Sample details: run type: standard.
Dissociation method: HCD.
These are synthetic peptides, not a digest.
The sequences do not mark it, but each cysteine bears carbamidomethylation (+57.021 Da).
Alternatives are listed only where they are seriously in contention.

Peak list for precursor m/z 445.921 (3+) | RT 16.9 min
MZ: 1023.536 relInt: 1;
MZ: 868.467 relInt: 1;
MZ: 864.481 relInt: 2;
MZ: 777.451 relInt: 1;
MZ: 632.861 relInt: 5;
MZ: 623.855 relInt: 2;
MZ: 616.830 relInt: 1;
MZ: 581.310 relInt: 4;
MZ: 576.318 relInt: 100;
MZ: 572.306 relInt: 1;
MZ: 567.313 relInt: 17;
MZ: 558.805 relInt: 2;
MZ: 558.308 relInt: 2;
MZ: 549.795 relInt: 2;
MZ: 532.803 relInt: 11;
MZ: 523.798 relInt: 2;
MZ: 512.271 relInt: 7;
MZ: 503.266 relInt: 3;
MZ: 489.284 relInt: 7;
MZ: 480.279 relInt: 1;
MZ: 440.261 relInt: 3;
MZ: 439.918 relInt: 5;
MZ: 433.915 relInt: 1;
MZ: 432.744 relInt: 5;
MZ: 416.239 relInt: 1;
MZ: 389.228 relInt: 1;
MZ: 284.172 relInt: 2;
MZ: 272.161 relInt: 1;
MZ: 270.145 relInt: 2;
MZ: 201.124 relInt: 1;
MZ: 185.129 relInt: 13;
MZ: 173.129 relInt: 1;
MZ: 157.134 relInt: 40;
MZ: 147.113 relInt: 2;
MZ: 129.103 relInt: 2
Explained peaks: y1 +K 147.113, y2 +H 284.172, y6 777.451, y6++ 389.228, y7 +S 864.481, y7++ 432.744, y8++ +L 489.284, y9++ +S 532.803, y10++ +S 576.318, y11++ +L 632.861, b2 +AL 185.129, b3 +S 272.161, y1-H2O 129.103, y8-H2O++ 480.279, y9-H2O++ 523.798, y10-H2O++ 567.313, y11-H2O++ 623.855, a2 157.134, p-H2O+++ 439.918, int LS-CO 173.129, int LS 201.124
Possible peptides:
- ALSSLSSLHRHK (0.99)
Modified residues: none
Monoisotopic mass: 1334.7419 Da
Share of listed intensity explained: 87%
Backbone bonds with an ion: 8 of 11
Order not fixed by the main ion series: S7-R10